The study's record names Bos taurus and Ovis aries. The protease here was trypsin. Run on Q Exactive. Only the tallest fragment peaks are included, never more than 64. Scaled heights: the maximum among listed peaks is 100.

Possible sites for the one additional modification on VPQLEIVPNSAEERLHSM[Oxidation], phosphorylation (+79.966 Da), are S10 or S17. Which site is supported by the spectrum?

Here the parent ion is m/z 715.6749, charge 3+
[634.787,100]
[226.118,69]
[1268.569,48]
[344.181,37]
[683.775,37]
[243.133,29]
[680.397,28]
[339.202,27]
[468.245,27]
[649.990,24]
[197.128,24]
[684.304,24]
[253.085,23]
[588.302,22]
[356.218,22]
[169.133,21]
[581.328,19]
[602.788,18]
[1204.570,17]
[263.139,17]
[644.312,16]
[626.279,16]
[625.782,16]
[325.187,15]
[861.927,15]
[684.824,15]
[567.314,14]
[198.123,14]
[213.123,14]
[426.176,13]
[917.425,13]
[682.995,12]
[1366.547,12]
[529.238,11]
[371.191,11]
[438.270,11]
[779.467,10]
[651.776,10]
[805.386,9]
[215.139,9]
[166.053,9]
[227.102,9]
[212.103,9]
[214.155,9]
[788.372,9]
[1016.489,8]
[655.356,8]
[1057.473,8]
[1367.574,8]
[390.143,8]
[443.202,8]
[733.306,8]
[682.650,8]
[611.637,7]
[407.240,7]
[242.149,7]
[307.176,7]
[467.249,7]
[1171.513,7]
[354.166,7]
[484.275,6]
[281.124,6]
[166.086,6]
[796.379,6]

The modification resides on S10; written in full, VPQLEIVPNS[Phospho]AEERLHSM[Oxidation]. It is S10, and not S17, that fits y2+ at 253.085, y3+ at 390.143 and y6+ at 788.372.

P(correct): 0.99
Peak assignments:
- y1+, 166.053
- a2+, 169.133
- b2+, 197.128
- internal PQ-CO, 198.123
- internal PN, 212.103
- internal QL-CO, 214.155
- internal LE-CO, 215.139
- internal PQ, 226.118
- internal QL, 242.149
- internal LE, 243.133
- y2+, 253.085
- b3-H2O+, 307.176
- b3+, 325.187
- internal PQL, 339.202
- internal LEI, 356.218
- internal QLE, 371.191
- y3+, 390.143
- b4+, 438.270
- internal PQLE, 468.245
- internal QLEI, 484.275
- y9-H3PO4++, 529.238
- b5+, 567.314
- internal PQLEI, 581.328
- y11-H3PO4++, 634.787
- y11-CH4SO++, 651.776
- b6+, 680.397
- y17+++, 682.650
- y11++, 683.775
- y12++, 733.306
- b7+, 779.467
- y6+, 788.372
- y14-H3PO4++, 805.386
- y15-H3PO4++, 861.927
- y9-H3PO4+, 1057.473
- y10-H3PO4+, 1171.513
- y11-H3PO4+, 1268.569
- y11+, 1366.547